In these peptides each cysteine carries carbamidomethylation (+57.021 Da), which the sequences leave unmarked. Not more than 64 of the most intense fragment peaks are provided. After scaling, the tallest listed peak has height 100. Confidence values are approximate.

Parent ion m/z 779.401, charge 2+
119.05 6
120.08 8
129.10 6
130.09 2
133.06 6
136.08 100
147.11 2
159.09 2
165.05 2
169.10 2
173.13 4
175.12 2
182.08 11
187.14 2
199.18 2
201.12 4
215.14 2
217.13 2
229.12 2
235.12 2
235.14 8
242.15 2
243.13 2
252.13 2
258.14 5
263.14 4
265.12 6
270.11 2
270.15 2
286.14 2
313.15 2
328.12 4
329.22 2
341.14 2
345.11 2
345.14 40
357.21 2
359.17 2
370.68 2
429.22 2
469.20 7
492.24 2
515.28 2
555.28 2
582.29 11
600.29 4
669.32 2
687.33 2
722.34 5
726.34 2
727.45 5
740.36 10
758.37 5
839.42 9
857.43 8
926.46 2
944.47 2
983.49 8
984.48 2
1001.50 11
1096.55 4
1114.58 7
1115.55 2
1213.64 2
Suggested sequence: EGTAQLSAVSGLVYY [strong, 90%]
PTMs: none
Elemental formula: C70H108N16O24
Backbone bonds with an ion: 9 of 14
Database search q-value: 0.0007
Protein match: Translocon Sec61/SecY plug domain-containing protein (SMACR_05120, A0A8S8ZMM1)
Taxon: Sordaria macrospora
Measured neutral mass: 1556.787 Da
Peak annotations:
- 136.08: imm(Y)
- 345.14: y2
- 582.29: b6-H2O
- 182.08: y1
- 1001.50: b11
- 740.36: b8-H2O
- 839.42: b9-H2O
- 235.14: VY-CO internal
- 857.43: b9
- 983.49: b11-H2O
- 1114.58: b12
- 469.20: b5-H2O
- 758.37: b8
- 258.14: SAV internal
- 1096.55: b12-H2O
- 263.14: VY internal
- 173.13: LS-CO internal
- 600.29: b6
- 201.12: LS internal
- 669.32: b7-H2O
- 341.14: b4-H2O
- 357.21: VSGL internal
- 944.47: b10
- 984.48: b11-NH3
- 687.33: b7
- 926.46: b10-H2O
- 1213.64: b13
- 270.11: b3-H2O
- 242.15: QL internal

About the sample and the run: The specimen is from Sordaria macrospora. Sample details: material: mycelium; medium: biomalt maize medium (BMM), liquid; time: 3 days growth; extract: anti-TagRFP-T pulldown, in-gel tryptic digest. The proteins underwent trypsin digestion. Spectra were acquired on Q Exactive HF. These are deconvoluted peaks, so an ion of higher charge, the precursor included, can appear at its 1+ m/z.